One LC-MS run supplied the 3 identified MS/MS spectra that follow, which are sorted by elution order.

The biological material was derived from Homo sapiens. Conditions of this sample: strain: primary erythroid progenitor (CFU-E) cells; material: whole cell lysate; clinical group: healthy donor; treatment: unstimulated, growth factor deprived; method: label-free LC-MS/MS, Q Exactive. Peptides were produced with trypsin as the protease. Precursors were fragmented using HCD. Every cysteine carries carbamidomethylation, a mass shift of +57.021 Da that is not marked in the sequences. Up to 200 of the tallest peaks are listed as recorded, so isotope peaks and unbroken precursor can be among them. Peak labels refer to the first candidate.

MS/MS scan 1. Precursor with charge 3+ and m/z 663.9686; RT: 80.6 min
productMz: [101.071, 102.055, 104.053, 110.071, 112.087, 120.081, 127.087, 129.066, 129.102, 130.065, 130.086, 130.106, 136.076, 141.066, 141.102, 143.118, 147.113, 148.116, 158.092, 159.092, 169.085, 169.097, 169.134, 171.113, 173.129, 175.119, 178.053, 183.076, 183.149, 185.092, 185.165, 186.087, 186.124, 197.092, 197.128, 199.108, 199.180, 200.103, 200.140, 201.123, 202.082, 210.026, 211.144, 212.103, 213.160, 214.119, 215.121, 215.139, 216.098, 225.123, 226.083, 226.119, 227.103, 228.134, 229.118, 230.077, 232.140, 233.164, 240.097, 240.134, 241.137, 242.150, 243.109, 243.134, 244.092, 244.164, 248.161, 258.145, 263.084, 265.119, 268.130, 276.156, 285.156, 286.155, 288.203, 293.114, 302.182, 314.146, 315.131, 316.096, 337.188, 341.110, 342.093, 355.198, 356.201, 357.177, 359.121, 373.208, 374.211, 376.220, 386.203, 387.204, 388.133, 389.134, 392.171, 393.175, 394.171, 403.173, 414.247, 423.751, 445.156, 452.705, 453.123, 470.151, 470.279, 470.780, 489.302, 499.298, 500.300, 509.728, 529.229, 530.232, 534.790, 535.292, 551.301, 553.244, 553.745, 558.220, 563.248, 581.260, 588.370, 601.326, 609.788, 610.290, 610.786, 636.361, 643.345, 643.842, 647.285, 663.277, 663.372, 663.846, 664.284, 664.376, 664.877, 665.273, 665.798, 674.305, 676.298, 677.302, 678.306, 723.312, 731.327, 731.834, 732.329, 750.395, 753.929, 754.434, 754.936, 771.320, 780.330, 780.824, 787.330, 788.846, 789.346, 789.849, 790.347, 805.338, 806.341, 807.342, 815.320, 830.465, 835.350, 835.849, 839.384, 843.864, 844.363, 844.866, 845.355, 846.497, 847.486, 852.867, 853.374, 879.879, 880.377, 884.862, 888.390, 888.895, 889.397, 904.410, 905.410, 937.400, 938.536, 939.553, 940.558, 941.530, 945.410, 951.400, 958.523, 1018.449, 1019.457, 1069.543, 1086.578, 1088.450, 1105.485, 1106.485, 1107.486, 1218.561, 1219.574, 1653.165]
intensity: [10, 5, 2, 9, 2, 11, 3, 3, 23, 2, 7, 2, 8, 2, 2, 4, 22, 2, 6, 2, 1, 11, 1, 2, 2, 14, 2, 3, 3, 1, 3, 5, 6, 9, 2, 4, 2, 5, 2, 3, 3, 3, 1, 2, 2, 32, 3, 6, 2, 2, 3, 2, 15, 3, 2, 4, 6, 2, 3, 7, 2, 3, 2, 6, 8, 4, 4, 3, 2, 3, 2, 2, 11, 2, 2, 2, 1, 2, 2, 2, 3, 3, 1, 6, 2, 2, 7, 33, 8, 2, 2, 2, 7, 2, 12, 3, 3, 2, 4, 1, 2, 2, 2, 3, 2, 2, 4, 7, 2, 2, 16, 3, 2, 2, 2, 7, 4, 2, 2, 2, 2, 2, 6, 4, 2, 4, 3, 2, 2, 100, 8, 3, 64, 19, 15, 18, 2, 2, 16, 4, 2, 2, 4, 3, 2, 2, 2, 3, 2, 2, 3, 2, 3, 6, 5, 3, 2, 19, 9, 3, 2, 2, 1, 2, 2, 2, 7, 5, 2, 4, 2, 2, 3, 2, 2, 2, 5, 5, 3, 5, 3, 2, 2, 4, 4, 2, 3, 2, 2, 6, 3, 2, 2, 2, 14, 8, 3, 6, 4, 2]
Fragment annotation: y1 +R at 175.12 | y2 +G at 232.14 | y3 +C at 392.17 | y4 +H at 529.23 | y4++ at 265.12 | y5 +F at 676.30 | y6 +E at 805.34 | y6++ at 403.17 | y7 +V at 904.41 | y7++ at 452.71 | y8 +N at 1018.45 | y8++ at 509.73 | y9 +S at 1105.49 | y9++ at 553.24 | y10 +L at 1218.56 | y10++ at 609.79 | y11++ +E at 674.31 | y12++ +N at 731.33 | y13++ +D at 788.85 | y14++ +Q at 852.87 | y15++ +A at 888.39 | y16++ +N at 945.41 | b2 +VN at 214.12 | b3 +A at 285.16 | b7 at 771.32 | y1-NH3 at 158.09 | y6-H2O at 787.33 | y6-H2O++ at 394.17 | y9-NH3 at 1088.45 | y11-NH3++ at 665.80 | y13-NH3++ at 780.33 | y14-H2O++ at 843.86 | y14-NH3++ at 844.36 | y15-NH3++ at 879.88 | b2-NH3 at 197.09 | b3-NH3 at 268.13 | a2 at 186.12 | LS-CO internal at 173.13 | NA internal at 186.09 | AQ internal at 200.10 | LS internal at 201.12 | SN internal at 202.08 | EL-CO internal at 215.14 | QD-CO internal at 216.10 | EL-H2O internal at 225.12 | VE internal at 229.12 | DN internal at 230.08 | EL internal at 243.13 | QD internal at 244.09 | NAQ internal at 314.15 | AQD internal at 315.13 | DNE-H2O internal at 341.11 | NEL internal at 357.18 | DNE internal at 359.12 | immonium Q at 101.07 | immonium E at 102.06 | immonium H at 110.07 | immonium R-NH3 at 112.09 | immonium F at 120.08 | b2 13C at 215.12 | y3 13C at 393.18 | y4 13C at 530.23 | y9++ 13C at 553.75 | y10++ 13C at 610.29 | y10++ 13C2 at 610.79 | y5 13C at 677.30 | y5 13C2 at 678.31 | y12++ 13C at 731.83 | y12++ 13C2 at 732.33 | y13++ 13C at 789.35 | y13++ 13C2 at 789.85 | y13++ 13C3 at 790.35 | y6 13C at 806.34 | y6 13C2 at 807.34 | y14-NH3++ 13C at 844.87 | y14++ 13C at 853.37 | y15-NH3++ 13C at 880.38 | y15++ 13C at 888.90 | y15++ 13C2 at 889.40 | y7 13C at 905.41 | y8 13C at 1019.46 | y9 13C at 1106.49 | y9 13C2 at 1107.49 | y10 13C at 1219.57
First choice: VNAQDNELSNVEFHCGR selected as M+1 (strong, 90%)
Calculated mass: 1987.8806 Da | Taxon: Homo sapiens | Residues whose order the peaks leave open: none

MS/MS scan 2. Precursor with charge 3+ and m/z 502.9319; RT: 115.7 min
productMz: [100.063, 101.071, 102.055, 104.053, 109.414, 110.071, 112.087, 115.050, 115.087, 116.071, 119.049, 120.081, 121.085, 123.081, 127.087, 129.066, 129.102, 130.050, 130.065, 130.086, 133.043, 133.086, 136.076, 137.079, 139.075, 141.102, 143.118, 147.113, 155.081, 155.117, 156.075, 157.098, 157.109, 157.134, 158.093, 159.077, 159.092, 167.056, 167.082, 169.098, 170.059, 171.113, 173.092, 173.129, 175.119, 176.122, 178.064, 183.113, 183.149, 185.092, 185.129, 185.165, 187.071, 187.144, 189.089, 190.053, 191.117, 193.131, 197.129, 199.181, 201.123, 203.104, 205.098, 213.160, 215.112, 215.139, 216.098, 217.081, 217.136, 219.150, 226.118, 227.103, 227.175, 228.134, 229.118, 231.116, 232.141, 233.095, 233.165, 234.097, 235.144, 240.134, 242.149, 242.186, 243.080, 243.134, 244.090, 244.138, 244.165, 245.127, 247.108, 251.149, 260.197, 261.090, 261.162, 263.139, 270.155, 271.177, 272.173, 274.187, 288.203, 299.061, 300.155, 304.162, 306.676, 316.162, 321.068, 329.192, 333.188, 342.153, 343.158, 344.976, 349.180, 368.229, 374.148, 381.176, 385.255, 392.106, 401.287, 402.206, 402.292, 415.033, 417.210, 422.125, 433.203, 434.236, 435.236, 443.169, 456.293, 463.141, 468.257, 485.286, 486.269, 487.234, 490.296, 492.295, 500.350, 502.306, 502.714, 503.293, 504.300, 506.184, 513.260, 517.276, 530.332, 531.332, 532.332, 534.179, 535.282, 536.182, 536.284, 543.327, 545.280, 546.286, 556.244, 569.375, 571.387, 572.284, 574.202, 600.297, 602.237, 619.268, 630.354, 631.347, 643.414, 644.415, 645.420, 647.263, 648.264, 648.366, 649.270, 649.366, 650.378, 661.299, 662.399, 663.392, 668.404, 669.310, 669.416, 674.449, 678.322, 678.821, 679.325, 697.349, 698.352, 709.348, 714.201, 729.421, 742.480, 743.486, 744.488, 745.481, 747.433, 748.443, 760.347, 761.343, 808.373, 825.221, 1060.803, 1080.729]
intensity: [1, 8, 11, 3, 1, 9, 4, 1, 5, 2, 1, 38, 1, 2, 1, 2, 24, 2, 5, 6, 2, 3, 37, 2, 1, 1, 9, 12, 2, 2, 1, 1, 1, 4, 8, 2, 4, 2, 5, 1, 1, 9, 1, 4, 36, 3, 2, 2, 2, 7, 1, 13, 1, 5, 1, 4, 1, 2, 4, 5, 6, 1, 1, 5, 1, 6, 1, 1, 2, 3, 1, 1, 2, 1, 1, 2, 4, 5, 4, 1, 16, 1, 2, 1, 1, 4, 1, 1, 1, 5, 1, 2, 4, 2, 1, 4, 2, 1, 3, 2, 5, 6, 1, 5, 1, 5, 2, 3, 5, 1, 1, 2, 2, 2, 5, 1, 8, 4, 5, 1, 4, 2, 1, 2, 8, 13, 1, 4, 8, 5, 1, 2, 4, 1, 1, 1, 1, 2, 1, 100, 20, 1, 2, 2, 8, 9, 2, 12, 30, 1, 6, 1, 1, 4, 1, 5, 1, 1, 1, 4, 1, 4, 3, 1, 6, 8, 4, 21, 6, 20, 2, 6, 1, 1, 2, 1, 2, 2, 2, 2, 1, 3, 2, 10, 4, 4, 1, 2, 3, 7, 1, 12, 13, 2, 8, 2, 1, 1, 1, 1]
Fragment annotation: y1 +R at 175.12 | y2 +G at 232.14 | y3 +T at 333.19 | y4 +T at 434.24 | y5 +T at 535.28 | y6 +L at 648.37 | y7 +V at 747.43 | b2 +CC at 321.07 | b3 +A at 392.11 | b4 +A at 463.14 | b5 +A at 534.18 | b6 +I at 647.26 | b7 +I at 760.35 | y1-H2O at 157.11 | y1-NH3 at 158.09 | y2-NH3 at 215.11 | y3-NH3 at 316.16 | y4-NH3 at 417.21 | y5-H2O at 517.28 | y6-H2O at 630.35 | y7-H2O at 729.42 | a1 at 133.04 | a5 at 506.18 | a6 at 619.27 | CAAA internal at 374.15 | immonium R-NH3 at 112.09 | y1 13C at 176.12 | y4 13C at 435.24 | y5 13C at 536.28 | b6 13C at 648.26 | b6 13C2 at 649.27 | y6 13C at 649.37 | y7 13C at 748.44
First choice: CCAAAIIVLTTTGR (very strong, 99%)
Calculated mass: 1505.7694 Da | Error: +3.0 ppm | Taxon: Homo sapiens | Residues whose order the peaks leave open: none

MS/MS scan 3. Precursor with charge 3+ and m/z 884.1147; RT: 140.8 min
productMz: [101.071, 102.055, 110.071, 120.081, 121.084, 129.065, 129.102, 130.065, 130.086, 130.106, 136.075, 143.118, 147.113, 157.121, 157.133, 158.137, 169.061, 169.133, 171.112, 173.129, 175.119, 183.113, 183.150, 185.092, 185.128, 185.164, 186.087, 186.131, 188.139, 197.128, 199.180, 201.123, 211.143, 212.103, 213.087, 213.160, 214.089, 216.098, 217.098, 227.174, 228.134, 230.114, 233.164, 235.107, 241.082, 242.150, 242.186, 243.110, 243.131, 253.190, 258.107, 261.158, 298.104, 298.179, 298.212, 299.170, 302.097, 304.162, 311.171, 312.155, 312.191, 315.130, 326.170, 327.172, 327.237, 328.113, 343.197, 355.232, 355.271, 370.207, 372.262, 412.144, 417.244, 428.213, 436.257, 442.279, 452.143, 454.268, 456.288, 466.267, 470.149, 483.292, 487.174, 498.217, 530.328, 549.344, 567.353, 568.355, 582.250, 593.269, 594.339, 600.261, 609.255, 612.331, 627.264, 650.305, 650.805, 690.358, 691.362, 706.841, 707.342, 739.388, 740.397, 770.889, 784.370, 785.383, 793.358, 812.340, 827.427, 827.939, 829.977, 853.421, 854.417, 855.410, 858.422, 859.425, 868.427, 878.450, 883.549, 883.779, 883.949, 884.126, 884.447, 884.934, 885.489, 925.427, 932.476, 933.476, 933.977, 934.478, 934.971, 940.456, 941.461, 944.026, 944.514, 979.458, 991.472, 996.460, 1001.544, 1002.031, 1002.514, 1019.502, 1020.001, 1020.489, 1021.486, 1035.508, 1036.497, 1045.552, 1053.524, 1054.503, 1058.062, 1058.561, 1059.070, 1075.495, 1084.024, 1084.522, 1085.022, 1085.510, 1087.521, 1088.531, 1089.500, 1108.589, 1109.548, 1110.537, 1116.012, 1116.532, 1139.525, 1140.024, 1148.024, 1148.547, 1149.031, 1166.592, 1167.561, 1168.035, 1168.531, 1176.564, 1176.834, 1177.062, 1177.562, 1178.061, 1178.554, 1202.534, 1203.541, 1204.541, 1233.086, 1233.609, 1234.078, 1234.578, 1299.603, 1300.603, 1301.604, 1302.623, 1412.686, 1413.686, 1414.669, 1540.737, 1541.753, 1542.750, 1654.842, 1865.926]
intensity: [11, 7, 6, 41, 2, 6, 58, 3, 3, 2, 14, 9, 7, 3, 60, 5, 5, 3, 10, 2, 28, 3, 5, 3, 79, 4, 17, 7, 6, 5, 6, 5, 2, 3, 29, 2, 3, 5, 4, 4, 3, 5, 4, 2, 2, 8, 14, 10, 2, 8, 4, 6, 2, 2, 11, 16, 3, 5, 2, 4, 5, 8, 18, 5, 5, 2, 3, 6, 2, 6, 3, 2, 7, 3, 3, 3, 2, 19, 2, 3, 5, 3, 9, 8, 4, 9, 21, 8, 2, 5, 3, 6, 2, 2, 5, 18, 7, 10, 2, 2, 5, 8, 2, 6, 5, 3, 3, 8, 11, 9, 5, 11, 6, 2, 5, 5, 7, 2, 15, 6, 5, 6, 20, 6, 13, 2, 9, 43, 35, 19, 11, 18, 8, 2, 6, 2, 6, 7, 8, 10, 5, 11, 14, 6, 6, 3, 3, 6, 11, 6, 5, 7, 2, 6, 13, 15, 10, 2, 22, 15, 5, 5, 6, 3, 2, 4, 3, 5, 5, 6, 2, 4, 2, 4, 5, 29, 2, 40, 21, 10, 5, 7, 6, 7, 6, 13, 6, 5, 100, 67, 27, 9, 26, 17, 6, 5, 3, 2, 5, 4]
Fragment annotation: y1 +R at 175.12 | y2 +E at 304.16 | y3 +L at 417.24 | y4 +I at 530.33 | y5 +C at 690.36 | y6 +Y at 853.42 | y7 +S at 940.46 | y8 +F at 1087.52 | y9 +D at 1202.53 | y10 +P at 1299.60 | y10++ at 650.31 | y11 +L at 1412.69 | y11++ at 706.84 | y12++ +K at 770.89 | y13++ +L at 827.43 | y15 +PD at 1865.93 | y15++ at 933.48 | y17++ +GD at 1019.50 | y18++ +E at 1084.02 | y20++ +GQ at 1176.56 | y21++ +I at 1233.09 | b2 +AL at 185.13 | b3 +I at 298.21 | b4 +G at 355.23 | b5 +Q at 483.29 | b6 +E at 612.33 | b10 at 996.46 | b11 +L at 1109.55 | y9-NH3++ at 593.27 | y18-NH3++ at 1075.50 | y19-NH3++ at 1139.53 | y20-H2O++ at 1167.56 | y20-NH3++ at 1168.04 | b5-NH3 at 466.27 | a2 at 157.13 | a4 at 327.24 | prec+++ at 883.78 | IG-CO internal at 143.12 | IG internal at 171.11 | LP-CO internal at 183.15 | DP-CO internal at 185.09 | GQ internal at 186.09 | LI-CO internal at 199.18 | LP internal at 211.14 | DP internal at 213.09 | FS-H2O internal at 217.10 | LI internal at 227.17 | QE-CO internal at 230.11 | FS internal at 235.11 | LK internal at 242.19 | LE internal at 243.13 | QE internal at 258.11 | IGQ internal at 299.17 | EGD internal at 302.10 | GQE internal at 315.13 | PDL internal at 326.17 | DPD internal at 328.11 | LKL internal at 355.27 | IGQE internal at 428.21 | PDLK internal at 454.27 | PDLKL internal at 567.35 | immonium Q at 101.07 | immonium E at 102.06 | immonium F at 120.08 | immonium Y at 136.08 | immonium F 13C at 121.08 | a2 13C at 158.14 | b2 13C at 186.13 | DP internal 13C at 214.09 | PDL internal 13C at 327.17 | PDLKL internal 13C at 568.36 | y10++ 13C at 650.81 | y5 13C at 691.36 | y11++ 13C at 707.34 | y6 13C at 854.42 | y15++ 13C at 933.98 | y15++ 13C2 at 934.48 | y7 13C at 941.46 | y17++ 13C at 1020.00 | y18++ 13C at 1084.52 | y18++ 13C2 at 1085.02 | y8 13C at 1088.53 | y19-NH3++ 13C at 1140.02 | y20-NH3++ 13C at 1168.53 | y20++ 13C at 1177.06 | y20++ 13C2 at 1177.56 | y20++ 13C3 at 1178.06 | y9 13C at 1203.54 | y9 13C2 at 1204.54 | y10 13C at 1300.60 | y10 13C2 at 1301.60 | y11 13C at 1413.69
First choice: ALIGQEGDPDLKLPDFSYCILER selected as M+1 (strong, 90%)
Calculated mass: 2648.3156 Da | Taxon: Homo sapiens | Residues whose order the peaks leave open: A1-L2, G7-D8, P9-D10